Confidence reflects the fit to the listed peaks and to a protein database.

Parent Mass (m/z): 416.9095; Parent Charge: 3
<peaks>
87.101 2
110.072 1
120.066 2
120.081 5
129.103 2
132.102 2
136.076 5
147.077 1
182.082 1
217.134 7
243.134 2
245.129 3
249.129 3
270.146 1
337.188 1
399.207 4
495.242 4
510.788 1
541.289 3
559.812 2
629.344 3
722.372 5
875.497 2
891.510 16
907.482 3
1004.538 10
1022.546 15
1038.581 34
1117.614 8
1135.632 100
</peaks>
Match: IPFSKRKMEL
Confidence: fairly confident, 90%
Mods: none
Mass error: +0.5 ppm
Explained intensity: 72%
Cleavages seen: 4 of 9
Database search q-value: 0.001
From protein: Protein mono-ADP-ribosyltransferase PARP4 (PARP4, Q9UKK3)
Position in protein: 1243-1252
Protein's organism: Homo sapiens
Neutral mass: 1247.707 Da
Stretches of unproven order: S4-E9
Peak identities:
<peaks>
87.101 2 unknown
110.072 1 unknown
120.066 2 unknown
120.081 5 imm(F)
129.103 2 unknown
132.102 2 y1
136.076 5 unknown
147.077 1 unknown
182.082 1 unknown
217.134 7 int. PF-CO
243.134 2 y2-H2O
245.129 3 int. PF
249.129 3 unknown
270.146 1 unknown
337.188 1 unknown
399.207 4 unknown
495.242 4 unknown
510.788 1 y8-H2O 2+
541.289 3 unknown
559.812 2 unknown
629.344 3 unknown
722.372 5 unknown
875.497 2 unknown
891.510 16 y7
907.482 3 unknown
1004.538 10 unknown
1022.546 15 unknown
1038.581 34 y8
1117.614 8 b9
1135.632 100 y9
</peaks>

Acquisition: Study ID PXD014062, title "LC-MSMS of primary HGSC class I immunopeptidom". The sample originates from Homo sapiens. Sample details: material: ovarian tumor tissue; clinical group: high-grade serous ovarian carcinoma; extract: MHC class I immunoprecipitated peptides (W6/32). Digestion: none; peptides measured without protease treatment. Acquisition was done on Q Exactive HF.